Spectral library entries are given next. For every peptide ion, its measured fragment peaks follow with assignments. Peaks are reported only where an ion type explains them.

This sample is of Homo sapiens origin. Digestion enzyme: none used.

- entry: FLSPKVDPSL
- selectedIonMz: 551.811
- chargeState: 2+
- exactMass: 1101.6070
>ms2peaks
132.10 [24] y(1)
201.12 [17] y(2)-H2O
219.13 [7] y(2)
233.17 [100] a(2)
261.16 [36] b(2)
313.19 [12] int SPK
316.19 [14] y(3)
348.19 [11] b(3)
412.25 [11] int SPKV
440.25 [11] int PKVD
624.34 [12] int PKVDPS
658.38 [7] y(6)
755.43 [34] y(7)
787.43 [15] b(7)
824.46 [15] y(8)-H2O
842.46 [85] y(8)
953.51 [10] b(9)-H2O
END
Match confidence: confident

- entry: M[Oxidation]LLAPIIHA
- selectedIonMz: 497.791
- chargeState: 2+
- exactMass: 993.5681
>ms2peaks
157.13 [14] int LA-CO
183.15 [5] int PI-CO
185.13 [6] int LA
197.13 [10] b(2)-CH4SO
199.18 [42] int LL-CO
209.10 [7] y(2)-H2O
211.14 [10] int PI
227.11 [73] y(2)
227.18 [9] int LL
233.13 [100] a(2)
251.15 [11] int IH
261.13 [42] b(2)
282.18 [14] int LAP
310.21 [11] b(3)-CH4SO
324.23 [11] int PII
340.20 [23] y(3)
374.21 [38] b(3)
381.25 [7] b(4)-CH4SO
395.27 [11] int LLAP
461.29 [13] int PIIH
465.79 [13] prec-CH4SO++
550.34 [67] y(5)
621.37 [41] y(6)
637.38 [8] b(6)-H2O
734.46 [32] y(7)
END
Match confidence: confident